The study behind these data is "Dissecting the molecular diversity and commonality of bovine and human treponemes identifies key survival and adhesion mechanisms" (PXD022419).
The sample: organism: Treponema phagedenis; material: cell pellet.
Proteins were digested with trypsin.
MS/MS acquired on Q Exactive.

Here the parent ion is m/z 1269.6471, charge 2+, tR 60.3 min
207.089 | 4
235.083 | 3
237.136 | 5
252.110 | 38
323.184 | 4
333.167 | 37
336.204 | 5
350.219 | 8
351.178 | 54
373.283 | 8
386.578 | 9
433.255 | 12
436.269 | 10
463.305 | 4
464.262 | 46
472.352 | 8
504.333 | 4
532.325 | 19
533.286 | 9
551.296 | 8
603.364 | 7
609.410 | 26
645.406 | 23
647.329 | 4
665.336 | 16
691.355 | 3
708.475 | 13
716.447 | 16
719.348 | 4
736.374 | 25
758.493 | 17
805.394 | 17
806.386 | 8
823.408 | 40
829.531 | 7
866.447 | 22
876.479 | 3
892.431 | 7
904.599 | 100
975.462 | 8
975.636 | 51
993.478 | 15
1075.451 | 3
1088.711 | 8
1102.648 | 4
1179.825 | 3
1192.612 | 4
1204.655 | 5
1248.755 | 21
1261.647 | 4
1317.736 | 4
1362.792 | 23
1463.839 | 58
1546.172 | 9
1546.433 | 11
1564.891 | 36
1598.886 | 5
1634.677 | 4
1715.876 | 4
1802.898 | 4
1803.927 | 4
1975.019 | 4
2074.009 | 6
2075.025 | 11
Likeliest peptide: HNVISNASC[Trioxidation]TTNC[Carbamidomethyl]LAPVVHVILK, 90%
Molecular formula: C107H180N32O35S2
Mass error: +2.6 ppm
Explained intensity: 81%
Bonds covered: 18 of 22
Measured neutral mass: 2537.280 Da
Order not fixed by the main ion series: H1-N2, P16-V17, I21-K23
Marked peaks:
373.283 → y3
472.352 → y4
609.410 → y5
708.475 → y6
904.599 → y8
975.636 → y9
1088.711 → y10
1248.755 → y11
1362.792 → y12
1463.839 → y13
1564.891 → y14
1715.876 → y15
1802.898 → y16
2075.025 → y19
252.110 → b2
351.178 → b3
464.262 → b4
551.296 → b5
665.336 → b6
736.374 → b7
823.408 → b8
1075.451 → b10
1634.677 → b15
1192.612 → y22-NH3²⁺
235.083 → b2-NH3
333.167 → b3-H2O
533.286 → b5-H2O
647.329 → b6-H2O
719.348 → b7-NH3
805.394 → b8-H2O
806.386 → b8-NH3
323.184 → a3
436.269 → a4
237.136 → int. VH
336.204 → int. VVH
350.219 → int. HVI
433.255 → int. PVVH
463.305 → int. HVIL
532.325 → int. PVVHV
645.406 → int. PVVHVI